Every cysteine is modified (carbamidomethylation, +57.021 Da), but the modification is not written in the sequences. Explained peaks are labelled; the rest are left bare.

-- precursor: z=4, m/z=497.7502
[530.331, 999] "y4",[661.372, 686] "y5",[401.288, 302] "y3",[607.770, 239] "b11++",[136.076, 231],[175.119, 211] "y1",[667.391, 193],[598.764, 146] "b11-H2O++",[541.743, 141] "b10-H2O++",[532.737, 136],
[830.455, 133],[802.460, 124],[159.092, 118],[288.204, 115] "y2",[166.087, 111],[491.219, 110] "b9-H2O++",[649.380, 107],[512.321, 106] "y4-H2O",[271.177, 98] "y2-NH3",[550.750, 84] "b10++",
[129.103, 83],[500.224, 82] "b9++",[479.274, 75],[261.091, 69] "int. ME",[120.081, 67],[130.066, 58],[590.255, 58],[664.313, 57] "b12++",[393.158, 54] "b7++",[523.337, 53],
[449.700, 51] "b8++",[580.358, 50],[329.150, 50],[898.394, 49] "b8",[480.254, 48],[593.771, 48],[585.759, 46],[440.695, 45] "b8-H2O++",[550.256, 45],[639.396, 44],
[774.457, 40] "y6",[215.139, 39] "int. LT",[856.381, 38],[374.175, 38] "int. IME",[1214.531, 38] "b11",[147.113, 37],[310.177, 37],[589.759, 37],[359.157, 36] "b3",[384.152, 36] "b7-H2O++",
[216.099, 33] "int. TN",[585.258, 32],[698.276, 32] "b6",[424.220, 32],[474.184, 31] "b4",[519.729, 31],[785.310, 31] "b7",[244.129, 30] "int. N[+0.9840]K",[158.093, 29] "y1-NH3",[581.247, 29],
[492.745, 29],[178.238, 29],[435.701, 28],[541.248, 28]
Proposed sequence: N[+0.9840]N[+0.9840]KDSHSLTTNIMEILR, very strong
PTMs: deamidation on N1 and deamidation on N2
Formula: C82H138N24O31S
Mass error: +1.8 ppm
Matched intensity: 64%
Cleavages seen: 13 of 16
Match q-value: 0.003

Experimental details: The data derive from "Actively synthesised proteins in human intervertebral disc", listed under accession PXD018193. Source species: Homo sapiens. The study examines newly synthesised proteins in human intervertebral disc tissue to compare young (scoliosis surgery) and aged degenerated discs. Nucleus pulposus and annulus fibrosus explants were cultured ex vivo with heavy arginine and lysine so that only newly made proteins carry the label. Experimental condition: material: nucleus pulposus; treatment: ex vivo explant culture with heavy arginine and lysine in hypoxia (1% oxygen); time: 7 days; medium: arginine- and lysine-free alpha-MEM with 10% dialysed FBS, Arg6 and Lys4. Enzymatic digestion was performed using trypsin. Note that the data were acquired on Orbitrap Fusion Lumos with HCD fragmentation.